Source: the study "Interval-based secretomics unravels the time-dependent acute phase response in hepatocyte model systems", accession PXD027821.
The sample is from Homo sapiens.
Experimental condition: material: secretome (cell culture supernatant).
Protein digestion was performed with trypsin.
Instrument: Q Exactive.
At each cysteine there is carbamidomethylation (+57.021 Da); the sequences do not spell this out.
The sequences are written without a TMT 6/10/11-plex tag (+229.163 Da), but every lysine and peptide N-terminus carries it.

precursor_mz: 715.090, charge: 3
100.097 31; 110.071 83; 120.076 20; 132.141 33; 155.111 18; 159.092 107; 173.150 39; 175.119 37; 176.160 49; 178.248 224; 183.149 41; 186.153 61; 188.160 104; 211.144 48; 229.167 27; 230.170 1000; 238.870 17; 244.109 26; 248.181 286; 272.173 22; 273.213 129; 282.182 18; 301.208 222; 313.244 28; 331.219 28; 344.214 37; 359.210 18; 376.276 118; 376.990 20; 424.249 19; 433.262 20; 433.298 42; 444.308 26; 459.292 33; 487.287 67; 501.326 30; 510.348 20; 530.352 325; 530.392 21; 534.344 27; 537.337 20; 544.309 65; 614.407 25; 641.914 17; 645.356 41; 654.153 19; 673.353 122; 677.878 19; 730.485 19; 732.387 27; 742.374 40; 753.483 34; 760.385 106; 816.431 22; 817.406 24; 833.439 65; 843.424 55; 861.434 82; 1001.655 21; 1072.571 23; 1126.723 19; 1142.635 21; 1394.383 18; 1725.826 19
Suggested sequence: AWGESTPLANKPGK
Confidence: high, 99%
Mods: only the fixed ones
Elemental formula: C89[13C]12H162N21[15N]3O26
Matched intensity: 63%
Bond coverage: 11 of 13
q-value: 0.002
Protein match: Coagulation factor V (F5, P12259)
Position in protein: 981-994
Residues whose order the peaks leave open: P7-A9
What each peak is: Imm-W = 159.092 | tag ion = 230.170 | a1 = 273.213 | int PLA = 282.182 | b1 = 301.208 | y1 = 376.276 | y2 = 433.298 | y4^2 = 444.308 | a2 = 459.292 | b2 = 487.287 | y5^2 = 501.326 | y3 = 530.352 | b3 = 544.309 | y8^2 = 641.914 | a4 = 645.356 | b4 = 673.353 | a5 = 732.387 | b5-18 = 742.374 | int PLANK = 753.483 | b5 = 760.385 | a6 = 833.439 | b6-18 = 843.424 | b6 = 861.434 | y5 = 1001.655